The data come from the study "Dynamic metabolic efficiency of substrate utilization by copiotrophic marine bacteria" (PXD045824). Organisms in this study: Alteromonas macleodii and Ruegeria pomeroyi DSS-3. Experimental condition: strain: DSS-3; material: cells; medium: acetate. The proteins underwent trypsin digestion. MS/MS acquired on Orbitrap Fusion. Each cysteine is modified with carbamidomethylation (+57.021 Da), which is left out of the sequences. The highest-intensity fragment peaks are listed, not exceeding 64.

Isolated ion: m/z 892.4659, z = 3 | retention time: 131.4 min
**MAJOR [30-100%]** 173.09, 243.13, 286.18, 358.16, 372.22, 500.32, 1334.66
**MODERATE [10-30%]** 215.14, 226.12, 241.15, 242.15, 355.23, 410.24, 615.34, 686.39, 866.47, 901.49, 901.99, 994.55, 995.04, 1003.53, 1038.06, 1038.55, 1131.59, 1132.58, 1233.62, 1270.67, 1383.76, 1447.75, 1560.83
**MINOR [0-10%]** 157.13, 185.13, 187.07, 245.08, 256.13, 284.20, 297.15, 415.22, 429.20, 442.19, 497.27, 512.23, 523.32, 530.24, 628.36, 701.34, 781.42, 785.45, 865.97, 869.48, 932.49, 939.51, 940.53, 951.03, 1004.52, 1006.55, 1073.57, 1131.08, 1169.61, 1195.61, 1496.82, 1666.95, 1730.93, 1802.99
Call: TALEDASSVAGLLITTEAM[Oxidation]VADKPQK
Estimated confidence: very high, 99%
Precursor mass error: +0.9 ppm
Species: Ruegeria pomeroyi
Peaks accounted for: 157.13 [internal AL-CO] | 173.09 [b2] | 185.13 [internal AL] | 187.07 [internal DA] | 215.14 [internal IT] | 226.12 [internal PQ] | 242.15 [y4-NH3 2+] | 243.13 [internal LE] | 245.08 [internal ED] | 284.20 [internal GLL] | 286.18 [b3] | 355.23 [internal AGLL] | 358.16 [internal LED] | 372.22 [y3] | 415.22 [b4] | 429.20 [internal ALED] | 500.32 [y4] | 512.23 [b5-H2O] | 530.24 [b5] | 615.34 [y5] | 686.39 [y6] | 785.45 [y7] | 865.97 [y16 2+] | 866.47 [y16 2+ isotope] | 901.49 [y17 2+] | 932.49 [y8] | 951.03 [y18 2+] | 994.55 [y19 2+] | 1003.53 [y9] | 1038.06 [y20 2+] | 1073.57 [y21 2+] | 1131.08 [y22 2+] | 1131.59 [y22 2+ isotope] | 1132.58 [y10] | 1169.61 [y11-CH4SO] | 1195.61 [y23 2+] | 1233.62 [y11] | 1270.67 [y12-CH4SO] | 1334.66 [y12] | 1383.76 [y13-CH4SO] | 1447.75 [y13] | 1560.83 [y14] | 1666.95 [y16-CH4SO] | 1730.93 [y16]